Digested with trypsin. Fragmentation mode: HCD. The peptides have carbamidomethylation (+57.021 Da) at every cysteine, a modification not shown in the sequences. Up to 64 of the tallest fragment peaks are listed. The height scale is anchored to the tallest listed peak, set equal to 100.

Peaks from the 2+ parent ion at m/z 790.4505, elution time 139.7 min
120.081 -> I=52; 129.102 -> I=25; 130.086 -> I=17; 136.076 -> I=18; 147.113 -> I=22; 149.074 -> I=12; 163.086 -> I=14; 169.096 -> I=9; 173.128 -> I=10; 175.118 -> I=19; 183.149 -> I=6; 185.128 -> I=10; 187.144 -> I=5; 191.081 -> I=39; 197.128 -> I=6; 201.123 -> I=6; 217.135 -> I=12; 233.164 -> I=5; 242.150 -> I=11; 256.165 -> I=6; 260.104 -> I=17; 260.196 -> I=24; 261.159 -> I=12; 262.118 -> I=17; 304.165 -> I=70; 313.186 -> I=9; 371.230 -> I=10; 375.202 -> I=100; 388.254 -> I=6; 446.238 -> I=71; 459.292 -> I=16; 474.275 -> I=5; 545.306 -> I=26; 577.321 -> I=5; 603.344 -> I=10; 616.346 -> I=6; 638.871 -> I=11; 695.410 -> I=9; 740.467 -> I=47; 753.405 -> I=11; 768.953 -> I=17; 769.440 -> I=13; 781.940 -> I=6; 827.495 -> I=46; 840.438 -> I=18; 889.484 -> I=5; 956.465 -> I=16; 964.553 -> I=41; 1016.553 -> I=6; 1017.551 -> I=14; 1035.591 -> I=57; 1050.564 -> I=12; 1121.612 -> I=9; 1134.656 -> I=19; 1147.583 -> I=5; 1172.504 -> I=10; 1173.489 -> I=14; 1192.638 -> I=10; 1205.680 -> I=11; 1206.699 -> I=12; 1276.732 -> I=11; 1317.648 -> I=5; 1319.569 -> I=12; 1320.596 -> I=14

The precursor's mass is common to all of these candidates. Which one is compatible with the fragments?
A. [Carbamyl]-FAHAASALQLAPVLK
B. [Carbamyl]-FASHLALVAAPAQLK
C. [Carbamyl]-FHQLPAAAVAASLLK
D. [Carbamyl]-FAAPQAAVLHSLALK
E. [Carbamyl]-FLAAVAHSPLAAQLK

[Carbamyl]-FLAAVAHSPLAAQLK, candidate E.

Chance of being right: 0.99
Peak assignments: 147.113 [y1+] | 260.196 [y2+] | 388.254 [y3+] | 459.292 [y4+] | 740.467 [y7+] | 827.495 [y8+] | 964.553 [y9+] | 1035.591 [y10+] | 1134.656 [y11+] | 603.344 [y12++] | 1276.732 [y13+] | 638.871 [y13++] | 695.410 [y14++] | 191.081 [b1+] | 304.165 [b2+] | 375.202 [b3+] | 446.238 [b4+] | 545.306 [b5+] | 616.346 [b6+] | 753.405 [b7+] | 840.438 [b8+] | 1050.564 [b10+] | 1121.612 [b11+] | 1192.638 [b12+] | 129.102 [y1-H2O+] | 130.086 [y1-NH3+] | 371.230 [y3-NH3+] | 163.086 [a1+] | 781.940 [prec-NH3++] | 185.128 [internal LA] | 242.150 [internal QL] | 256.165 [internal LAA] | 313.186 [internal AQL] | 120.081 [imm F]